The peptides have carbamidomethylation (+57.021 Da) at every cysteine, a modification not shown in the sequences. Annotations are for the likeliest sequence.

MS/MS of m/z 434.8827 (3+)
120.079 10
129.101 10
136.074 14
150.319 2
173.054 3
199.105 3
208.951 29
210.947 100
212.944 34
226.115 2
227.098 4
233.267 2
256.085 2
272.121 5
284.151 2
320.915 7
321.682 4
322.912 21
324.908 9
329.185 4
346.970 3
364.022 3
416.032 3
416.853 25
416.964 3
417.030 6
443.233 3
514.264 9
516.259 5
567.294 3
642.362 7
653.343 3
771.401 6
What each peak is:
m/z 329.19: y3 +PGR
m/z 443.23: y4 +N
m/z 514.26: y5 +A
m/z 642.36: y6 +K
m/z 321.68: y6^2+
m/z 771.40: y7 +E
m/z 516.26: y9^2+ +YP
m/z 173.05: b2 +DG
m/z 272.12: b3 +V
m/z 136.07: Imm-Y
Top candidate: DGVYPEKANPGR
Confidence: highly likely, 90%
Theoretical neutral mass: 1301.6364 Da
Mass error: -7.8 ppm
Share of listed intensity explained: 17%
Bond coverage: 7 of 11
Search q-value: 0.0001
Order taken from the database: D1-G2, Y4-P5, P10-R12

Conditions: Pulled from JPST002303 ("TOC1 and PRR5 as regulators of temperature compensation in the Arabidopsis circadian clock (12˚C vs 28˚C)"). The specimen is from Arabidopsis thaliana. The digestion used trypsin. Fragmentation was carried out by HCD, with Orbitrap Exploris 480 as the instrument.